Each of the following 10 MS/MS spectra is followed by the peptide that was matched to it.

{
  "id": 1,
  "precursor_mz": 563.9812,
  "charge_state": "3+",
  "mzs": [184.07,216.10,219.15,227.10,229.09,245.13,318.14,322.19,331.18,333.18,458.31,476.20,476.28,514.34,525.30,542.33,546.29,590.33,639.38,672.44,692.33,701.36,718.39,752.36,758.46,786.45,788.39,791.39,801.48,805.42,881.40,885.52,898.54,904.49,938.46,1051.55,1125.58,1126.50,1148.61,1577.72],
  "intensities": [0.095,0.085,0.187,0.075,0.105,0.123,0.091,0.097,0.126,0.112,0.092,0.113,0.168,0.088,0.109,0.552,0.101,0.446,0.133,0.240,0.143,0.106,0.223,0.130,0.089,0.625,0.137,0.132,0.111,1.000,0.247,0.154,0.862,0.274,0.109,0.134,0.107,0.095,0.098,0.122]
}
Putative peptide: KVSNIPFVSQNSTLR
ID confidence: confident
Other contenders: none found
Interpreted peaks:
internal SQ	216.10
internal PF	245.13
y4	476.28
a5	514.34
b5-17	525.30
b5	542.33
y5	590.33
b6	639.38
y6-17	701.36
y6	718.39
a7	758.46
b7	786.45
y7-17	788.39
y7	805.42
b8	885.52
y8	904.49
y9	1051.55
y10	1148.61

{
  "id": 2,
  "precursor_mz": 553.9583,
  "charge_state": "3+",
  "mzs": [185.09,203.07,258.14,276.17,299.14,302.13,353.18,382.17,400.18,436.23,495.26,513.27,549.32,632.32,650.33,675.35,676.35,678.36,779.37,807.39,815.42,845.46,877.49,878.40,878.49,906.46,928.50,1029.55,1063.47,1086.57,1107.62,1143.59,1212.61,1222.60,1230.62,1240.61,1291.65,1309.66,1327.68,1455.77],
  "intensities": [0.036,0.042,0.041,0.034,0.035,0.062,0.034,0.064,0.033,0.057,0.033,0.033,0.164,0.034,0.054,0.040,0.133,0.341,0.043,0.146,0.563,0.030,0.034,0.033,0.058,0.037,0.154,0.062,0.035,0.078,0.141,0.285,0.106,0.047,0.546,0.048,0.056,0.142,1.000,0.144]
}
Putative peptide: GFKPSGGTLHELNFR
ID confidence: confident
Other contenders: none found
Interpreted peaks:
internal PS	185.09
internal FK	276.17
internal PSGG	299.14
internal PSGGT	400.18
y3	436.23
internal PSGGTL	513.27
y4	549.32
y5	678.36
y6	815.42
b9	845.46
y7	928.50
y8	1029.55
y9	1086.57
y10	1143.59
y11-18	1212.61
y11	1230.62
y12-18	1309.66
y12	1327.68
y13	1455.77

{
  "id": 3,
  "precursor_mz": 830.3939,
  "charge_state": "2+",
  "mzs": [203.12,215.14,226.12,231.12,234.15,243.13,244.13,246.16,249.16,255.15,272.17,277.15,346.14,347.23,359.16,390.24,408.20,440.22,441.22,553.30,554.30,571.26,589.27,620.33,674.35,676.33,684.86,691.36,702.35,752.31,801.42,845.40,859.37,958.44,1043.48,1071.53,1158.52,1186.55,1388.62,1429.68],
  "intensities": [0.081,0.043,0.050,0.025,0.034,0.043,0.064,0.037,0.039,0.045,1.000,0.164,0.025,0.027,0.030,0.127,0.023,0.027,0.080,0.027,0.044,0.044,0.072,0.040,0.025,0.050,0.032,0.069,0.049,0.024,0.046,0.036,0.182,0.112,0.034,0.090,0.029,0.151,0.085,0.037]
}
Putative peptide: MVDKDLVGNWDDPR
ID confidence: confident
Other contenders: none found
Interpreted peaks:
a2	203.12
b2	231.12
internal DK	244.13
y2-17	255.15
y2	272.17
b3	346.14
internal DKD	359.16
b5-18	571.26
b5	589.27
a6	674.35
b6	702.35
b7	801.42
y7	859.37
y8	958.44
y9	1071.53
y10	1186.55
b12	1388.62
y12	1429.68

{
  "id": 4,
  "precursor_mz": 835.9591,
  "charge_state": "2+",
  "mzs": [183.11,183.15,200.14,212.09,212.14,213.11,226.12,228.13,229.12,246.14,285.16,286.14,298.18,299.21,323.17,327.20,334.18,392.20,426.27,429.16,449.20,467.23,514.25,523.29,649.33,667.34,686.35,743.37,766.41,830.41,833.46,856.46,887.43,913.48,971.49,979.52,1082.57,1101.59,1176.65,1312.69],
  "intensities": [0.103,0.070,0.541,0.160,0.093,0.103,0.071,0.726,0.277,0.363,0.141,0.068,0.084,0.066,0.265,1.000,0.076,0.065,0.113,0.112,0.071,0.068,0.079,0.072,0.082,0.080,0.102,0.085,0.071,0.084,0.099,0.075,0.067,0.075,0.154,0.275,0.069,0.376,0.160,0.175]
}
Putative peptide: NLVVSGPPQSLYGLNL
ID confidence: probable
Other contenders: none found
Interpreted peaks:
a2	200.14
internal PQ	226.12
b2	228.13
y2-17	229.12
y2	246.14
internal GLN	285.16
a3	299.21
internal PPQ	323.17
b3	327.20
internal LYG	334.18
b4	426.27
internal PPQSL	523.29
internal PPQSLY	686.35
b10	979.52
y10	1101.59
b13	1312.69

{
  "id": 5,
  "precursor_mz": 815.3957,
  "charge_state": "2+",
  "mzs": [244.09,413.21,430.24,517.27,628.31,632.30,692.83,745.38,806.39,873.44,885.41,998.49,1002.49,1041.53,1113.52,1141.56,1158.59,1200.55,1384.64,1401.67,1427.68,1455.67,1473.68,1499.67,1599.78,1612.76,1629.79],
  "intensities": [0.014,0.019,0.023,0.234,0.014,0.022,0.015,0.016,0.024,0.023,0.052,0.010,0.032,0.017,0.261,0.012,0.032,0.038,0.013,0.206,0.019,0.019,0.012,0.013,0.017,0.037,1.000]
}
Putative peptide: LDNEREQLDSPSAR
ID confidence: confident
Other contenders: none found
Interpreted peaks:
internal NE	244.09
y4-17	413.21
y4	430.24
y5	517.27
b5	628.31
y6	632.30
b12(2+)	692.83
y7	745.38
precursor-18(2+)	806.39
y8	873.44
b7	885.41
b8	998.49
y9	1002.49
b9	1113.52
y10-17	1141.56
y10	1158.59
b10	1200.55
b12	1384.64
y12	1401.67
a13	1427.68
b13	1455.67
y13-17	1499.67
precursor	1629.79

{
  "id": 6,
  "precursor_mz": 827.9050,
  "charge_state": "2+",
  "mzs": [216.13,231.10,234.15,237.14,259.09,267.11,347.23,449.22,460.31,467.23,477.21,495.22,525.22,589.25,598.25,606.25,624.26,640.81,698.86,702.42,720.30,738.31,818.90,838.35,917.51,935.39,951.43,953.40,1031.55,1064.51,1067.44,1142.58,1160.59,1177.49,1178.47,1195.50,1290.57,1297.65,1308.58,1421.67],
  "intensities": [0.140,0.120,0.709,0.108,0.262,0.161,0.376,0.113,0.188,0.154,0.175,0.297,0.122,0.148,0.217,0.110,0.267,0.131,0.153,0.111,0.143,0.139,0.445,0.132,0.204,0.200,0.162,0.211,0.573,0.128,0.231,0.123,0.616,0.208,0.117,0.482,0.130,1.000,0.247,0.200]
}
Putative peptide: EEVHENSQNQLLSK
ID confidence: confident
Other contenders: none found
Interpreted peaks:
y2-18	216.13
a2	231.10
y2	234.15
internal VH	237.14
b2	259.09
internal HE	267.11
y3	347.23
y4	460.31
a4	467.23
b4	495.22
b9-18(2+)	525.22
b10-18(2+)	589.25
b10(2+)	598.25
b5-18	606.25
b5	624.26
y11-17(2+)	640.81
y12(2+)	698.86
y6	702.42
b6-18	720.30
b6	738.31
precursor-18(2+)	818.90
y8	917.51
b8-18	935.39
b8	953.40
y9	1031.55
b9	1067.44
y10-18	1142.58
y10	1160.59
b10-18	1177.49
b10-17	1178.47
b10	1195.50
b11-18	1290.57
y11	1297.65
b11	1308.58
b12	1421.67

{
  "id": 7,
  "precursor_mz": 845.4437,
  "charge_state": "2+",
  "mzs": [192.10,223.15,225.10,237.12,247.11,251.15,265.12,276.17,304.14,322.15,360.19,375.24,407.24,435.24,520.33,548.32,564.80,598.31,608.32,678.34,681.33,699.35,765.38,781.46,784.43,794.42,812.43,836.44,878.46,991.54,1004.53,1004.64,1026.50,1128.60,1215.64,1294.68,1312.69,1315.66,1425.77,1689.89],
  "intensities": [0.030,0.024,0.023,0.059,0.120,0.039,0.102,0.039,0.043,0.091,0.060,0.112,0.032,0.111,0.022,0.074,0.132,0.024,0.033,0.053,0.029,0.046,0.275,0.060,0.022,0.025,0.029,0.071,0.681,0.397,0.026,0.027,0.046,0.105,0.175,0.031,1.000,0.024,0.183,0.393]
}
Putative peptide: YTLPSHIISTSDVTR
ID confidence: confident
Other contenders: none found
Interpreted peaks:
internal HI-28	223.15
internal SH	225.10
a2	237.12
b2-18	247.11
internal HI	251.15
b2	265.12
y2	276.17
internal PSH-18	304.14
internal PSH	322.15
b3-18	360.19
y3	375.24
internal LPSH	435.24
internal PSHII	548.32
y10(2+)	564.80
y11(2+)	608.32
y6	678.34
b6-18	681.33
b6	699.35
y7	765.38
a7	784.43
b7-18	794.42
b7	812.43
precursor-18(2+)	836.44
y8	878.46
y9	991.54
y10	1128.60
y11	1215.64
y12-18	1294.68
y12	1312.69
b12	1315.66
y13	1425.77
precursor	1689.89

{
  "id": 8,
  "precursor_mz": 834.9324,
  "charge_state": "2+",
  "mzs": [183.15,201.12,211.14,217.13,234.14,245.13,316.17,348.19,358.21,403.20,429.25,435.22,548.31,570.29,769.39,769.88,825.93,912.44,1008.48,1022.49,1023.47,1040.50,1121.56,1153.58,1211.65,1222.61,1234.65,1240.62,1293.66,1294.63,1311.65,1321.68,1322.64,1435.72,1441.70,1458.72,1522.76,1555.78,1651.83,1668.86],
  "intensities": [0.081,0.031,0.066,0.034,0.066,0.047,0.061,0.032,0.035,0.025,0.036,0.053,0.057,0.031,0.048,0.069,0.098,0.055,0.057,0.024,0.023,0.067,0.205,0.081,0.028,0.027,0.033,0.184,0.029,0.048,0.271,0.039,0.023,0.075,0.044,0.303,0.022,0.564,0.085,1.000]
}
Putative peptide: LPFASLQNLDISNSK with a sodium ion in place of a proton (+21.982 Da) (unlocalised)
ID confidence: probable
Other contenders: none found
Interpreted peaks:
a2	183.15
internal SL	201.12
b2	211.14
internal PF-28	217.13
y2	234.14
internal PF	245.13
internal PFA	316.17
y3	348.19
b3	358.21
internal PFAS	403.20
b4	429.25
y4	435.22
y5	548.31
y14-18(2+)	769.39
y14-17(2+)	769.88
precursor-18(2+)	825.93
y8	912.44
y9-18	1022.49
y9-17	1023.47
y9	1040.50
b10	1121.56
y10	1153.58
y11-18	1222.61
b11	1234.65
y11	1240.62
y12-17	1294.63
y12	1311.65
b12	1321.68
b13	1435.72
y13-17	1441.70
y13	1458.72
b14	1522.76
y14	1555.78
precursor	1668.86

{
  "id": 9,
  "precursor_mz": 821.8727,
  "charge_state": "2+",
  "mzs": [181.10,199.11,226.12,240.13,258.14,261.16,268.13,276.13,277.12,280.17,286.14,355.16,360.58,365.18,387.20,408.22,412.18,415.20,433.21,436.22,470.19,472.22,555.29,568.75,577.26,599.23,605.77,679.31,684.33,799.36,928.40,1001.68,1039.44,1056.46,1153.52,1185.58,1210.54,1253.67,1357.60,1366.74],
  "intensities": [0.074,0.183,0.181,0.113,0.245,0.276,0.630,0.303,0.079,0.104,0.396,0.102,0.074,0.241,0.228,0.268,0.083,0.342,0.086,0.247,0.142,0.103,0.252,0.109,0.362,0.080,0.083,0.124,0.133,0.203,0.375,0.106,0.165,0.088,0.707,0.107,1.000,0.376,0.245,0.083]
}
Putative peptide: (+27.99)-IGSFGPQEDEFFNK
ID confidence: probable
Other contenders: none found
Interpreted peaks:
b2-18	181.10
b2	199.11
internal PQ	226.12
a3	258.14
y2	261.16
b3-18	268.13
internal EF	277.12
b3	286.14
internal PQE	355.16
y3	408.22
internal GPQE	412.18
b4-18	415.20
b4	433.21
internal PQED	470.19
b5-18	472.22
y4	555.29
y9-17(2+)	568.75
y9(2+)	577.26
internal PQEDE	599.23
y10(2+)	605.77
y11(2+)	679.31
y5	684.33
y6	799.36
y7	928.40
y8-17	1039.44
y8	1056.46
y9	1153.52
y10	1210.54
y11	1357.60

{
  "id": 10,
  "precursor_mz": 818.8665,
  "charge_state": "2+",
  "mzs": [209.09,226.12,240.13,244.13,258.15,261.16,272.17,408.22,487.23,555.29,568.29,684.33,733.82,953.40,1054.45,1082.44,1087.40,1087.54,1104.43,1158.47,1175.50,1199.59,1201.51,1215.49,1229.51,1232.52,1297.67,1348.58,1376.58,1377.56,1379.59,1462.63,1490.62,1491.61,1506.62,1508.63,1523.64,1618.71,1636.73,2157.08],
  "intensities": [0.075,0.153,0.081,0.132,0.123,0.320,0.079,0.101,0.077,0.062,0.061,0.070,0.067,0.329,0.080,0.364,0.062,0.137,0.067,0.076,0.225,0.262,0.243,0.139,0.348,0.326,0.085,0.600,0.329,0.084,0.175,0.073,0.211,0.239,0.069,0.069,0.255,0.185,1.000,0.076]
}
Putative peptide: IGSFGPQEDEFFNK with a sodium ion in place of a proton (+21.982 Da) (unlocalised)
ID confidence: probable
Other contenders: none found
Interpreted peaks:
internal PQ	226.12
b3-18	240.13
y2-17	244.13
b3	258.15
y2	261.16
y3	408.22
y4	555.29
y5	684.33
y12(2+)	733.82
b9	953.40
a10	1054.45
b10	1082.44
y9-17	1158.47
y9	1175.50
a11	1201.51
y10-17	1215.49
b11	1229.51
y10	1232.52
a12	1348.58
b12	1376.58
y11	1379.59
a13	1462.63
b13	1490.62
y13-17	1506.62
y13	1523.64
precursor	1636.73

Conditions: The biological material was derived from Saccharomyces cerevisiae. Sample conditions: material: affinity pull-down eluate. The digest was prepared with trypsin. Instrument | Orbitrap Fusion Lumos. The software merged each recognised isotope cluster into one peak at charge 1.